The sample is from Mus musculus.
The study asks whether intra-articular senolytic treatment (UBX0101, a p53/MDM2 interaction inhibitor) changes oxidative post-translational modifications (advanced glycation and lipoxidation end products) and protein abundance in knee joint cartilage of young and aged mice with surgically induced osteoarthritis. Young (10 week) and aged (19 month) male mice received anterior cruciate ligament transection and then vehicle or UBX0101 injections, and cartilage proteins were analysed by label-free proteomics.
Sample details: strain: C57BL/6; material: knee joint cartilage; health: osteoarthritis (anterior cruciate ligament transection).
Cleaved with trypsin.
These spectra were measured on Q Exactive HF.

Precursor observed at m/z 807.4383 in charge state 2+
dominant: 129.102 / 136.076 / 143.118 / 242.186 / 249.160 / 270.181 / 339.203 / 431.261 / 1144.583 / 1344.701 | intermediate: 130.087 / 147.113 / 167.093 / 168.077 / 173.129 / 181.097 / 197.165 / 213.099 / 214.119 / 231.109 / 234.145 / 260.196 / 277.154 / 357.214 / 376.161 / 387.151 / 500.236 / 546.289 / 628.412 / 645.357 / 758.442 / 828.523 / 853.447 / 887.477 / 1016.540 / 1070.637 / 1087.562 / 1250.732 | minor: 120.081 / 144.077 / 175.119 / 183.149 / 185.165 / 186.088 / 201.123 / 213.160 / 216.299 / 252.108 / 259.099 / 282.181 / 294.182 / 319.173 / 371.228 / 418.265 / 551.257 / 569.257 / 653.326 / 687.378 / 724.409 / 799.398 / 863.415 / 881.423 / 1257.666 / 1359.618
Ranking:
  (cam)-LVSIGAEEIVDGNLK	70%
Observed mass: 1612.862 Da
Annotated peaks:
a1+	143.118
a2+	242.186
b3-H2O+	339.203
y13+	1344.701
y11+	1144.583
b2+	270.181
y4+	431.261
y1-H2O+	129.102
y5+	546.289
y6+	645.357
b3+	357.214
y1+	147.113
y8+	887.477
y7+	758.442
y1-NH3+	130.087
internal-SI-CO	173.129
y2+	260.196
y10+	1087.562
internal-GAEE	387.151
internal-IV-CO	185.165
y12+	1257.666
internal-SI	201.123
internal-IV	213.160